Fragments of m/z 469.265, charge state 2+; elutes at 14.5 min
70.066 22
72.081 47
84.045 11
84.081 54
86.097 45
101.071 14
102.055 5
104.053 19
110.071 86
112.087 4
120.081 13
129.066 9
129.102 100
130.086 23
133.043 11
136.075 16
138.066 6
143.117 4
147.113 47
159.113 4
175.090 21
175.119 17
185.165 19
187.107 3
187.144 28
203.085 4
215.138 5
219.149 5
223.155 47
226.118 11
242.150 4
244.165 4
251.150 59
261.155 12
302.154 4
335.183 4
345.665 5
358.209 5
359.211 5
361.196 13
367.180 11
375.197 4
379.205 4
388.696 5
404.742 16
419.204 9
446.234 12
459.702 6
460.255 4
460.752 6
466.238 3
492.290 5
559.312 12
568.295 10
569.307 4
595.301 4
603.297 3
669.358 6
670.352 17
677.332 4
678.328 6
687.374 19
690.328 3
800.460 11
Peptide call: HLQLAGGNK, 99%
Mods: none; Backbone bonds with an ion: 7 of 8; Neutral mass: 936.515 Da; Order taken from the database: none
Marked peaks: 129.10: y1-H2O | 110.07: imm(H) | 251.15: b2 | 84.08: imm(K-NH3) | 147.11: y1 | 223.16: a2 | 86.10: imm(L/I) | 130.09: y1-NH3 | 687.37: y7 | 670.35: y7-NH3 | 101.07: imm(Q) | 361.20: b3-H2O | 261.16: y2 | 446.23: y5 | 559.31: y6 | 800.46: y8 | 84.05: imm(Q-NH3) | 129.07: int AG | 460.75: p-NH3^2 | 492.29: b4 | 242.15: int LQ | 460.26: p-H2O^2 | 379.21: b3 | 375.20: y4

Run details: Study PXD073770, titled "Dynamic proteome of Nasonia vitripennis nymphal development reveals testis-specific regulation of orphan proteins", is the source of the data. The sample analysed here came from Nasonia vitripennis. Proteins were cut into peptides with trypsin. Tandem mass spectra were obtained on Q Exactive HF.